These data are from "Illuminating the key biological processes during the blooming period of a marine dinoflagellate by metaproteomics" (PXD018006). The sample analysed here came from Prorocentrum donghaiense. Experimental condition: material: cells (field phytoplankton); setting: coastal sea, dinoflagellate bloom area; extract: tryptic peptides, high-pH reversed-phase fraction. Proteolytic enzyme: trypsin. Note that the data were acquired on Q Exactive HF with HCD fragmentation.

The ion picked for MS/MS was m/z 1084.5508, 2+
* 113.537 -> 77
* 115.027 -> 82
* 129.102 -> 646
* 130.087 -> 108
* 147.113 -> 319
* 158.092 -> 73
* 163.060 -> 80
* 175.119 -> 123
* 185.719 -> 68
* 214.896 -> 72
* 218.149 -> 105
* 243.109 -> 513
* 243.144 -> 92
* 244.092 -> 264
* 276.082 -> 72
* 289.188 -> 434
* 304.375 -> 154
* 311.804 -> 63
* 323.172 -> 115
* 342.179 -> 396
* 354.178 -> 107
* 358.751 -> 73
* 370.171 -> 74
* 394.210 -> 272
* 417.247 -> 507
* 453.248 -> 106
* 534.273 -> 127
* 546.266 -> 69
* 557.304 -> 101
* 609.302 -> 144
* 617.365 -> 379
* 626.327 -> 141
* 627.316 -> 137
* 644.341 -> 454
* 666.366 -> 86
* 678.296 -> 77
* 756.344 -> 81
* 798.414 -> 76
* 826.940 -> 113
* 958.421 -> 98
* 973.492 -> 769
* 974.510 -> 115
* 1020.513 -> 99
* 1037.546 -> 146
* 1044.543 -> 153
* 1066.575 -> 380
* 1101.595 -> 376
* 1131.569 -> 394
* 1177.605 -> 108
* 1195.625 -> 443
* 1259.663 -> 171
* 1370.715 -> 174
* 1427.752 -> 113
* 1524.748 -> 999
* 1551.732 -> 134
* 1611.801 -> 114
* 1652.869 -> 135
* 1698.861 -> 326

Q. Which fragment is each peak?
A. {"y1+": 147.113, "y2+": 218.149, "y3+": 289.188, "y5+": 417.247, "y7+": 617.365, "y11+": 973.492, "y12+": 1044.543, "y13+": 1131.569, "y16+": 1370.715, "y18+": 1524.748, "y19+": 1611.801, "y20+": 1698.861, "y23++": 1020.513, "b2+": 243.144, "b5+": 557.304, "b6+": 644.341, "b8+": 798.414, "b11+": 1037.546, "b13+": 1195.625, "b17+": 1551.732, "y1-H2O+": 129.102, "y1-NH3+": 130.087, "b3-NH3+": 354.178, "b4-NH3+": 453.248, "b6-H2O+": 626.327, "b6-NH3+": 627.316, "b13-H2O+": 1177.605, "internal NQ": 243.109, "internal PGPA": 323.172, "internal NQV": 342.179, "internal PGPAA": 394.210}

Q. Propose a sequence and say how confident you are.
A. KNQVSSPGPAASAPSGDSIGAAAK
How sure: very high, 99%

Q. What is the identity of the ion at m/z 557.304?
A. The peak at m/z 557.304 belongs to b5+, i.e. the first 5 residues (KNQVS), charge 1+.